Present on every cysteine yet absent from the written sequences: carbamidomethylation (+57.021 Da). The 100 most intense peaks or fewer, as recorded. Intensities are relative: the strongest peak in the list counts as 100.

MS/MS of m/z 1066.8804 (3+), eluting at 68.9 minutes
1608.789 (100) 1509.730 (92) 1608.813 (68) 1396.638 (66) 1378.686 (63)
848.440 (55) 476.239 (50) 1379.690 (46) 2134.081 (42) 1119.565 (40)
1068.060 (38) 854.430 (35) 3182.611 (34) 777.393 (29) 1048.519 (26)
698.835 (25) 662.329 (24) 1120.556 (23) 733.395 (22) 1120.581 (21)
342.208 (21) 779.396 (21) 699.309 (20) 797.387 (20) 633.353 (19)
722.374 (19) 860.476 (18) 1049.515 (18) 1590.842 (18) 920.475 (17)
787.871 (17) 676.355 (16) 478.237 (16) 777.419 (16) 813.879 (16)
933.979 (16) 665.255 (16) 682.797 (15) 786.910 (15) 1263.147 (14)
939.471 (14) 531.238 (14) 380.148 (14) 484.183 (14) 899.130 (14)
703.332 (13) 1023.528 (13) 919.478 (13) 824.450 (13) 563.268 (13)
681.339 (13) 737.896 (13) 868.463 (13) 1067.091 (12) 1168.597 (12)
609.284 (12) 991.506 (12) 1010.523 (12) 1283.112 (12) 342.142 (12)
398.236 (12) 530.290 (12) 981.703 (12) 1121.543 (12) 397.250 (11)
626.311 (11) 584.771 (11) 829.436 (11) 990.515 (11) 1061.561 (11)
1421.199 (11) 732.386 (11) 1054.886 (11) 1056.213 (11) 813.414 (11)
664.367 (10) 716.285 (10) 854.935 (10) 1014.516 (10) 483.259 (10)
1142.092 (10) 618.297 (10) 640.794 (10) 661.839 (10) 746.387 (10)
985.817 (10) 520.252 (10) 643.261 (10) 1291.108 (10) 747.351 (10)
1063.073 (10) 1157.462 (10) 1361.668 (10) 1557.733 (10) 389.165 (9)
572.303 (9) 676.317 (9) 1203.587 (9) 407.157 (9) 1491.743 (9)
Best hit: LVEYNIDNGTNYLVVLGTTAEAATLSAEEK [secure]
Modified residues: none; Precursor mass error: +6.7 ppm; Matched intensity: 41%; Species: Chryseobacterium nematophagum; Residues the ladder does not order: L1-E3, Y4-I6, D7-Y12, G17-T19, A27-K30
Fragment annotation: 342.208 -> b3, 407.157 -> EYN internal, 476.239 -> y4, 563.268 -> y5, 676.355 -> y6, 681.339 -> y14-NH3²⁺, 732.386 -> b6, 746.387 -> y15²⁺, 777.393 -> y7, 786.910 -> y16-H2O²⁺, 848.440 -> y8, 919.478 -> y9, 1048.519 -> y10, 1049.515 -> y10+i, 1119.565 -> y11, 1203.587 -> y12-NH3, 1361.668 -> y14-NH3, 1378.686 -> y14, 1379.690 -> y14+i, 1396.638 -> b12, 1491.743 -> y15, 1509.730 -> b13, 1590.842 -> y16, 1608.789 -> b14, 2134.081 -> b20-NH3

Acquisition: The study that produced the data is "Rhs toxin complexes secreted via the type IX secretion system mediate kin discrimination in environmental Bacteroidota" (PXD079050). Sample origin: Chryseobacterium nematophagum. The digest was prepared with trypsin. The measurements were made on timsTOF HT.